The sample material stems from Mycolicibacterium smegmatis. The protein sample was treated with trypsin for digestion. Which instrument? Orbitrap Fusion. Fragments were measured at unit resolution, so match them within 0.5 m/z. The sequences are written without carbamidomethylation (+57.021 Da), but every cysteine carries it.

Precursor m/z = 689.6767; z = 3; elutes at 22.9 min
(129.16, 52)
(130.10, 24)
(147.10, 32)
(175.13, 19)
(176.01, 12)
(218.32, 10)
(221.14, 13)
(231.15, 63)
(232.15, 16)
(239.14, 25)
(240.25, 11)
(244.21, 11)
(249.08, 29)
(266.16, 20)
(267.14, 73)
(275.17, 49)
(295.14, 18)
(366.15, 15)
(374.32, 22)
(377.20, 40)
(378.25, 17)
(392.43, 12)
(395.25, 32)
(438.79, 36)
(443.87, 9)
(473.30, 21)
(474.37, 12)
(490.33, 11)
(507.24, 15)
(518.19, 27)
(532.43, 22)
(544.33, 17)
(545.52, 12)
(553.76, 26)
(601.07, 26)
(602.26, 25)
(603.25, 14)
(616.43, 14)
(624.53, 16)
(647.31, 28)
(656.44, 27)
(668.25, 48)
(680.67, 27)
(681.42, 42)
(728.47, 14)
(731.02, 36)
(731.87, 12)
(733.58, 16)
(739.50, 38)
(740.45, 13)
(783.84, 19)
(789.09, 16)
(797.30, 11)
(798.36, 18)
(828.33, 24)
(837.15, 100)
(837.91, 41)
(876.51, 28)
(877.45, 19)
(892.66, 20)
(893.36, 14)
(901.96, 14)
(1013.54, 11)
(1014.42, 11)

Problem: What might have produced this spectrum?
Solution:
* KHEPDGGVSFHHHEVVGAK | 99%

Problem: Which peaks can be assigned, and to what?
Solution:
129.16 → y1-H2O
147.10 → y1
218.32 → y2
266.16 → b2
275.17 → y3
374.32 → y4
377.20 → b3-H2O
395.25 → b3
438.79 → y8++
473.30 → y5
507.24 → y9++
624.53 → y11++
647.31 → b6-NH3 or y18+++
731.02 → y14++
733.58 → b13++
739.50 → y7
740.45 → y7 isotope
798.36 → b14++
837.15 → y16++
876.51 → y8
877.45 → y8 isotope
1013.54 → y9

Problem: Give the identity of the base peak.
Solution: m/z 837.15 corresponds to y16++, i.e. the last 16 residues (PDGGVSFHHHEVVGAK), charge 2+.

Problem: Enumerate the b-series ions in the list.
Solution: b2, b3, b13 and b14.